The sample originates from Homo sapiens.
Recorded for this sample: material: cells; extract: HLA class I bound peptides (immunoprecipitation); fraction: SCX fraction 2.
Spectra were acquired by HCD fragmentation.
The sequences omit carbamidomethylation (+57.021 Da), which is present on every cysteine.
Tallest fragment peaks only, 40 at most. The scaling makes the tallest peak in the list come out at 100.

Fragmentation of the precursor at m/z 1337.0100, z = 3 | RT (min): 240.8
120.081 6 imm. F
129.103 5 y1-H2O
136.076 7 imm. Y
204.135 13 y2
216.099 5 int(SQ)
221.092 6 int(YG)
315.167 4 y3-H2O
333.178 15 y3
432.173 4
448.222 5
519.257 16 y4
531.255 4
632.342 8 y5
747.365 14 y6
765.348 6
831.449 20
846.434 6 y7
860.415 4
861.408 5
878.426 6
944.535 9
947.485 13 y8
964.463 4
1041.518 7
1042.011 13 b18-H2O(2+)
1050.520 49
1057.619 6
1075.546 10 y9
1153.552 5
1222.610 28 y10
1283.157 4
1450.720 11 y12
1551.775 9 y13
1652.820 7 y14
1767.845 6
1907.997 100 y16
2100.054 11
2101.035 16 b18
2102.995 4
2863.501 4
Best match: FKQMEQISQFLKAAETYGVRTTDIFQTVDLWEGK as its M+1 isotope (confidence 0.70); alternatively FKQ(deam)MEQISQFLKAAETYGVRTTDIFQTVDLWEGK (confidence 0.05); alternatively FKQMEQ(deam)ISQFLKAAETYGVRTTDIFQTVDLWEGK (confidence 0.05); alternatively FKQMEQISQ(deam)FLKAAETYGVRTTDIFQTVDLWEGK (confidence 0.05)
Precursor neutral mass: 4008.008 Da (M+1 peak)